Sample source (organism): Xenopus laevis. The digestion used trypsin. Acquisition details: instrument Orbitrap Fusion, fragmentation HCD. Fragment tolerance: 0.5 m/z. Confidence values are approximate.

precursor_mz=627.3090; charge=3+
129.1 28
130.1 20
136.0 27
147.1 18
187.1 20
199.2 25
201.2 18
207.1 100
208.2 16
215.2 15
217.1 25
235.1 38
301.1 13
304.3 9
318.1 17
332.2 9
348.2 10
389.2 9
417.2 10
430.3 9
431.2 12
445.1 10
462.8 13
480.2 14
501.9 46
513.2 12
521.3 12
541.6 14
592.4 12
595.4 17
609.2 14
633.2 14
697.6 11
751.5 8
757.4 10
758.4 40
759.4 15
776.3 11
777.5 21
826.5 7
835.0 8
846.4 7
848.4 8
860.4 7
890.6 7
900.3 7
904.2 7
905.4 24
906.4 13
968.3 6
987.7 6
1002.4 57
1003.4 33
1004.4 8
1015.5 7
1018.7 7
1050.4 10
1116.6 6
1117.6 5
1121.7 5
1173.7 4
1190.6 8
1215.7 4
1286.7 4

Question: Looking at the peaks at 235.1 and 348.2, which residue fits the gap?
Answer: The spacing of 113.1 matches leucine or isoleucine (L/I), whose residue mass is 113.1.

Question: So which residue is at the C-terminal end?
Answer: K = lysine.

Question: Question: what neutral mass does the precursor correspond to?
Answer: From (m/z − 1.00728) × 3 we get 1878.905 Da.

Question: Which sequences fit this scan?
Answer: SFITTDVNPFYDSFVK
How sure: 99%
Also possible: none found

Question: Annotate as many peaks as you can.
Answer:
y1-H2O+ 129.1
imm Y 136.0
y1+ 147.1
a2+ 207.1
b2-H2O+ 217.1
b2+ 235.1
b3+ 348.2
y4+ 480.2
y8++ 501.9
y5+ 595.4
y6+ 758.4
y6+ isotope 759.4
b8-H2O+ 860.4
y7+ 905.4
y7+ isotope 906.4
y8+ 1002.4
y8+ isotope 1003.4
y9+ 1116.6
y9+ isotope 1117.6
y10+ 1215.7

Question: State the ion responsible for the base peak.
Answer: Ion a2+ is the peak at m/z 207.1: the first 2 residues (SF), charge 1+, minus CO.

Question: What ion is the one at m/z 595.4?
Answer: The annotation at m/z 595.4 is y5+, which stands for the last 5 residues (DSFVK), charge 1+.